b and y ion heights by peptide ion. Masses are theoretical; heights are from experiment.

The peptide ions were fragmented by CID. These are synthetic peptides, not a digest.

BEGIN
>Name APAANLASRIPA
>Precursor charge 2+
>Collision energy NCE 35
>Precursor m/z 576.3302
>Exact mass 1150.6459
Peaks
187.108 ... 31 = y_2
240.134 ... 3 = b_3
300.192 ... 3 = y_3
311.171 ... 2 = b_4
425.214 ... 3 = b_5
426.738 ... 41 = b_9²⁺
456.293 ... 4 = y_4
483.280 ... 43 = b_10²⁺
531.806 ... 10 = b_11²⁺
538.298 ... 8 = b_6
540.812 ... 5 = y_11²⁺
543.325 ... 10 = y_5
609.336 ... 2 = b_7
614.362 ... 17 = y_6
727.446 ... 5 = y_7
841.489 ... 6 = y_8
852.469 ... 11 = b_9
912.526 ... 3 = y_9
965.553 ... 100 = b_10
983.563 ... 2 = y_10
END

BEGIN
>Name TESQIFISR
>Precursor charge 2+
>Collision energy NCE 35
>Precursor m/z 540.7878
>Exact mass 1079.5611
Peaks
175.119 ... 2 = y_1
231.098 ... 39 = b_2
262.151 ... 23 = y_2
318.130 ... 5 = b_3
375.235 ... 20 = y_3
425.743 ... 12 = y_7²⁺
446.188 ... 7 = b_4
490.264 ... 4 = y_8²⁺
522.303 ... 80 = y_4
559.272 ... 19 = b_5
635.388 ... 28 = y_5
706.341 ... 9 = b_6
763.446 ... 11 = y_6
819.425 ... 11 = b_7
850.478 ... 100 = y_7
906.457 ... 2 = b_8
END

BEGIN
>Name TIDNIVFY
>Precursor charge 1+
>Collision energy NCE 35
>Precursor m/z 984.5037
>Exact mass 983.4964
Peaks
329.150 ... 1 = y_2
330.166 ... 2 = b_3
428.218 ... 4 = y_3
444.209 ... 10 = b_4
541.302 ... 2 = y_4
557.293 ... 56 = b_5
655.345 ... 10 = y_5
656.361 ... 72 = b_6
770.372 ... 2 = y_6
803.430 ... 100 = b_7
END

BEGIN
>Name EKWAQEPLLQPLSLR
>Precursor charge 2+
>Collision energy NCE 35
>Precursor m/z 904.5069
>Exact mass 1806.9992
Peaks
288.203 ... 1 = y_2
375.235 ... 2 = y_3
444.224 ... 7 = b_3
470.303 ... 2 = y_8²⁺
488.319 ... 2 = y_4
491.753 ... 1 = b_8²⁺
515.261 ... 9 = b_4
518.829 ... 1 = y_9²⁺
583.351 ... 1 = y_10²⁺
585.372 ... 43 = y_5
643.320 ... 7 = b_5
647.380 ... 2 = y_11²⁺
660.851 ... 4 = b_11²⁺
682.898 ... 7 = y_12²⁺
713.430 ... 22 = y_6
717.393 ... 2 = b_12²⁺
760.909 ... 2 = b_13²⁺
772.362 ... 20 = b_6
775.938 ... 3 = y_13²⁺
817.451 ... 5 = b_14²⁺
826.515 ... 9 = y_7
839.986 ... 4 = y_14²⁺
869.415 ... 3 = b_7
939.599 ... 1 = y_8
982.499 ... 2 = b_8
1036.651 ... 100 = y_9
1095.583 ... 10 = b_9
1165.694 ... 27 = y_10
1223.642 ... 14 = b_10
1293.753 ... 14 = y_11
1364.790 ... 13 = y_12
1433.779 ... 3 = b_12
1550.869 ... 5 = y_13
1633.895 ... 3 = b_14
END

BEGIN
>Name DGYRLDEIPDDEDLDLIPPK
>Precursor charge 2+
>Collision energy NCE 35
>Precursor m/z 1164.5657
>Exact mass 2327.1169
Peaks
341.218 ... 24 = y_3
454.302 ... 3 = y_4
492.220 ... 1 = b_4
567.386 ... 5 = y_5
605.304 ... 6 = b_5
682.413 ... 2 = y_6
683.840 ... 1 = y_12²⁺
720.331 ... 16 = b_6
740.383 ... 1 = y_13²⁺
795.497 ... 12 = y_7
823.863 ... 2 = b_14²⁺
849.374 ... 16 = b_7
862.417 ... 2 = y_15²⁺
881.376 ... 6 = b_15²⁺
910.524 ... 5 = y_8
937.918 ... 6 = b_16²⁺
962.458 ... 44 = b_8
994.460 ... 3 = b_17²⁺
997.010 ... 2 = y_17²⁺
1039.567 ... 15 = y_9
1042.987 ... 3 = b_18²⁺
1059.510 ... 6 = b_9
1078.542 ... 5 = y_18²⁺
1091.513 ... 4 = b_19²⁺
1107.052 ... 100 = y_19²⁺
1154.594 ... 8 = y_10
1174.537 ... 18 = b_10
1269.621 ... 1 = y_11
1289.564 ... 19 = b_11
1366.674 ... 16 = y_12
1418.607 ... 6 = b_12
1479.758 ... 7 = y_13
1533.634 ... 19 = b_13
1608.800 ... 9 = y_14
1646.718 ... 4 = b_14
1761.745 ... 11 = b_15
1874.829 ... 9 = b_16
1987.913 ... 74 = b_17
END

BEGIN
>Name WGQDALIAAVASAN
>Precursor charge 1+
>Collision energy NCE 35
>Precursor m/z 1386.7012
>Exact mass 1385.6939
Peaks
487.194 ... 8 = b_4
558.231 ... 3 = b_5
603.310 ... 2 = y_7
671.315 ... 3 = b_6
716.394 ... 1 = y_8
784.399 ... 22 = b_7
855.436 ... 46 = b_8
900.515 ... 3 = y_10
926.473 ... 30 = b_9
1015.542 ... 1 = y_11
1025.542 ... 100 = b_10
1096.579 ... 4 = b_11
1143.600 ... 3 = y_12
1183.611 ... 64 = b_12
1200.622 ... 2 = y_13
1254.648 ... 1 = b_13
END

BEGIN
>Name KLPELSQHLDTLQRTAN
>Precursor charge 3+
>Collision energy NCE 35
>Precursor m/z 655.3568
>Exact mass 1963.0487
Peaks
242.186 ... 3 = b_2
461.247 ... 2 = y_4
467.261 ... 4 = b_8²⁺
523.803 ... 5 = b_9²⁺
581.366 ... 7 = b_5
584.807 ... 2 = y_10²⁺
589.305 ... 7 = y_5
631.841 ... 2 = b_11²⁺
688.383 ... 3 = b_12²⁺
692.352 ... 3 = y_12²⁺
702.389 ... 2 = y_6
748.894 ... 5 = y_13²⁺
752.412 ... 2 = b_13²⁺
803.437 ... 5 = y_7
813.416 ... 2 = y_14²⁺
830.462 ... 1 = b_14²⁺
861.942 ... 100 = y_15²⁺
916.505 ... 3 = b_16²⁺
918.464 ... 27 = y_8
933.515 ... 2 = b_8
1031.548 ... 2 = y_9
END

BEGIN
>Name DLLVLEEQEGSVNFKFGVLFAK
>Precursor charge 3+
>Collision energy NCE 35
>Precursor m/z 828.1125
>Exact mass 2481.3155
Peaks
342.202 ... 11 = b_3
441.271 ... 11 = b_4
455.281 ... 3 = y_8²⁺
478.302 ... 1 = y_4
528.816 ... 4 = y_9²⁺
554.355 ... 7 = b_5
577.371 ... 2 = y_5
585.837 ... 9 = y_10²⁺
634.392 ... 4 = y_6
635.371 ... 5 = y_11²⁺
678.887 ... 9 = y_12²⁺
683.397 ... 8 = b_6
707.398 ... 12 = y_13²⁺
771.919 ... 10 = y_14²⁺
781.461 ... 10 = y_7
812.440 ... 11 = b_7
835.949 ... 3 = y_15²⁺
851.438 ... 2 = b_15²⁺
900.470 ... 15 = y_16²⁺
909.556 ... 3 = y_8
924.973 ... 4 = b_16²⁺
940.499 ... 6 = b_8
953.483 ... 5 = b_17²⁺
964.991 ... 47 = y_17²⁺
1021.533 ... 100 = y_18²⁺
1056.624 ... 3 = y_9
1059.560 ... 3 = b_19²⁺
1069.541 ... 6 = b_9
1071.068 ... 60 = y_19²⁺
1126.563 ... 5 = b_10
1127.609 ... 16 = y_20²⁺
1133.094 ... 3 = b_20²⁺
1168.612 ... 13 = b_21²⁺
1170.667 ... 1 = y_10
1213.595 ... 2 = b_11
1312.663 ... 1 = b_12
1413.789 ... 1 = y_13
1426.706 ... 2 = b_13
END

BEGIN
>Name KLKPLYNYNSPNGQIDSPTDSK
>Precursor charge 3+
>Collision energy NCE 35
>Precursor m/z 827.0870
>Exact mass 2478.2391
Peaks
234.145 ... 3 = y_2
242.186 ... 2 = b_2
349.172 ... 3 = y_3
370.281 ... 11 = b_3
372.244 ... 1 = b_6²⁺
375.169 ... 2 = y_7²⁺
450.219 ... 4 = y_4
467.334 ... 2 = b_4
495.741 ... 3 = y_9²⁺
510.797 ... 4 = b_8²⁺
524.251 ... 3 = y_10²⁺
547.272 ... 29 = y_5
567.819 ... 9 = b_9²⁺
580.418 ... 8 = b_5
581.273 ... 5 = y_11²⁺
611.335 ... 23 = b_10²⁺
629.799 ... 74 = y_12²⁺
634.304 ... 55 = y_6
659.861 ... 12 = b_11²⁺
673.315 ... 23 = y_13²⁺
716.883 ... 13 = b_12²⁺
730.337 ... 7 = y_14²⁺
743.481 ... 17 = b_6
745.394 ... 21 = b_13²⁺
749.331 ... 68 = y_7
809.423 ... 100 = b_14²⁺
811.868 ... 17 = y_15²⁺
857.524 ... 28 = b_7
862.415 ... 44 = y_8
865.965 ... 50 = b_15²⁺
868.890 ... 4 = y_16²⁺
923.478 ... 58 = b_16²⁺
950.421 ... 7 = y_17²⁺
966.994 ... 32 = b_17²⁺
990.474 ... 11 = y_9
1006.963 ... 3 = y_18²⁺
1015.521 ... 5 = b_18²⁺
1020.588 ... 10 = b_8
1047.495 ... 32 = y_10
1055.490 ... 49 = y_19²⁺
1066.045 ... 5 = b_19²⁺
1119.537 ... 14 = y_20²⁺
1123.558 ... 91 = b_20²⁺
1134.631 ... 24 = b_9
1161.538 ... 8 = y_11
1167.074 ... 6 = b_21²⁺
1176.079 ... 14 = y_21²⁺
1221.663 ... 40 = b_10
1258.591 ... 42 = y_12
1318.715 ... 2 = b_11
1345.623 ... 11 = y_13
1459.666 ... 5 = y_14
1489.780 ... 2 = b_13
END

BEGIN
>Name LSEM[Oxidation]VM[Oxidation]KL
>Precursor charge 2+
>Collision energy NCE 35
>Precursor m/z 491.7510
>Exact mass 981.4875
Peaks
201.123 ... 31 = b_2
260.197 ... 80 = y_2
327.172 ... 2 = y_5²⁺
330.166 ... 8 = b_3
391.693 ... 31 = y_6²⁺
407.232 ... 47 = y_3
426.204 ... 90 = b_7²⁺
435.209 ... 49 = y_7²⁺
477.201 ... 16 = b_4
506.301 ... 29 = y_4
576.270 ... 27 = b_5
653.336 ... 41 = y_5
723.305 ... 100 = b_6
782.379 ... 94 = y_6
851.400 ... 37 = b_7
869.411 ... 63 = y_7
END

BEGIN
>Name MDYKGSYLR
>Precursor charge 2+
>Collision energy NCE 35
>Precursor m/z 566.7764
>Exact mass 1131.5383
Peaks
175.119 ... 2 = y_1
247.075 ... 8 = b_2
362.211 ... 6 = y_6²⁺
410.138 ... 5 = b_3
443.743 ... 100 = y_7²⁺
451.266 ... 3 = y_3
501.256 ... 11 = y_8²⁺
538.233 ... 8 = b_4
595.254 ... 83 = b_5
723.415 ... 17 = y_6
886.478 ... 7 = y_7
958.434 ... 2 = b_8
1001.505 ... 4 = y_8
END

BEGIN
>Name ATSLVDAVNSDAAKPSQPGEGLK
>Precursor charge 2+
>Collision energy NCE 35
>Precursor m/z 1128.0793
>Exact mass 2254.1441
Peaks
472.277 ... 3 = b_5
503.282 ... 1 = y_5
587.304 ... 2 = b_6
600.335 ... 29 = y_6
658.341 ... 4 = b_7
720.870 ... 2 = b_15²⁺
728.394 ... 2 = y_7
749.878 ... 2 = y_15²⁺
757.409 ... 7 = b_8
799.413 ... 2 = y_16²⁺
815.426 ... 4 = y_8
834.931 ... 22 = y_17²⁺
871.452 ... 2 = b_9
892.445 ... 5 = y_18²⁺
912.479 ... 100 = y_9
941.979 ... 5 = y_19²⁺
958.484 ... 3 = b_10
998.485 ... 6 = b_21²⁺
1040.573 ... 22 = y_10
1042.037 ... 4 = y_21²⁺
1055.027 ... 3 = b_22²⁺
1073.511 ... 6 = b_11
1092.561 ... 3 = y_22²⁺
1111.611 ... 12 = y_11
1144.548 ... 4 = b_12
1182.648 ... 29 = y_12
1215.585 ... 9 = b_13
1297.675 ... 8 = y_13
1343.680 ... 6 = b_14
1384.707 ... 12 = y_14
1498.750 ... 25 = y_15
1527.765 ... 1 = b_16
1597.818 ... 9 = y_16
1655.823 ... 12 = b_17
1668.855 ... 6 = y_17
1783.882 ... 6 = y_18
1882.950 ... 1 = y_19
1938.940 ... 4 = b_20
END

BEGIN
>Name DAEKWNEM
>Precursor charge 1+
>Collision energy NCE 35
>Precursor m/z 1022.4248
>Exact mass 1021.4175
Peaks
316.114 ... 4 = b_3
444.209 ... 17 = b_4
579.223 ... 7 = y_4
630.288 ... 63 = b_5
707.318 ... 38 = y_5
744.331 ... 33 = b_6
836.361 ... 22 = y_6
873.374 ... 100 = b_7
907.398 ... 41 = y_7
END